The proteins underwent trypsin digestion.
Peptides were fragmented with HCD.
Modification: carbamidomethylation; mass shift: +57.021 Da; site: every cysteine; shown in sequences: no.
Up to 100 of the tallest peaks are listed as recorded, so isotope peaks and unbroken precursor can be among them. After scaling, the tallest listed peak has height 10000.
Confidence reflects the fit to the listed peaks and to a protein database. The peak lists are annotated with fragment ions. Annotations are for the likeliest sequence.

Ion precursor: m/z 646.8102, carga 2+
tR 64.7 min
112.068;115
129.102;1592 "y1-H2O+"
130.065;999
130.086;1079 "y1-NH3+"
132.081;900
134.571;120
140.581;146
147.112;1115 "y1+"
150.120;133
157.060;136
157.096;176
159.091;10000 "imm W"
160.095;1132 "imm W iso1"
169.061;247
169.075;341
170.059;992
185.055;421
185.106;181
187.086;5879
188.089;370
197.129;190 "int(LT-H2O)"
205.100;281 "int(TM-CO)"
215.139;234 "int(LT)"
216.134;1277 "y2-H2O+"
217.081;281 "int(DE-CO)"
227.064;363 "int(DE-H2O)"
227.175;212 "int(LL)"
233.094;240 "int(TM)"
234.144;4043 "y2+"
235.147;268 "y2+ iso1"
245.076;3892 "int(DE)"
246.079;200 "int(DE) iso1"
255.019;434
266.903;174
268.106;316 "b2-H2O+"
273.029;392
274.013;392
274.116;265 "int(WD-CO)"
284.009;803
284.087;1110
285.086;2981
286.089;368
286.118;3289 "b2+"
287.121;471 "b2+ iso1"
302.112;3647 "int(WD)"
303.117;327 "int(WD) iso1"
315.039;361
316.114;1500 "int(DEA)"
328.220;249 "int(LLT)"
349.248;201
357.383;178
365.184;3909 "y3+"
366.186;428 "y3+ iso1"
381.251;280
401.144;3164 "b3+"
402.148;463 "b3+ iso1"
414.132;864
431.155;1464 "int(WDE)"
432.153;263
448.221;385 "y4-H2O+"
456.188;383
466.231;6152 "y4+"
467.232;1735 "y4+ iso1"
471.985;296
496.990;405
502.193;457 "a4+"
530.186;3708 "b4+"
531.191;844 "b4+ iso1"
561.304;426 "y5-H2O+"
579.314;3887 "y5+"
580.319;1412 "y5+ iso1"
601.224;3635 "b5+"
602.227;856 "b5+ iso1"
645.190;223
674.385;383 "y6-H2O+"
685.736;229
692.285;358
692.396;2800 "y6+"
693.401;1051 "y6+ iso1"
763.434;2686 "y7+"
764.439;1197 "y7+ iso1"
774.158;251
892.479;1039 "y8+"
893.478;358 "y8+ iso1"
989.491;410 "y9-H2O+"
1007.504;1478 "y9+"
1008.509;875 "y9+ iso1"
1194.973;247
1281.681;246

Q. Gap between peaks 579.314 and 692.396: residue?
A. Taking the difference yields 113.082, in agreement with leucine or isoleucine (L/I), residue mass 113.084.

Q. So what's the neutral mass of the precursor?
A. The neutral mass is 1291.606 Da, from (m/z − 1.00728) × 2.

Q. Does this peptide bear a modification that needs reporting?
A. Yes: acetylation on the N-terminus.

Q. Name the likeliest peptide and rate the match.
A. (ac)-GWDEALLTMSK
Estimated confidence: 0.99

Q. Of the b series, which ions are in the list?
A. b2, b3, b4 and b5.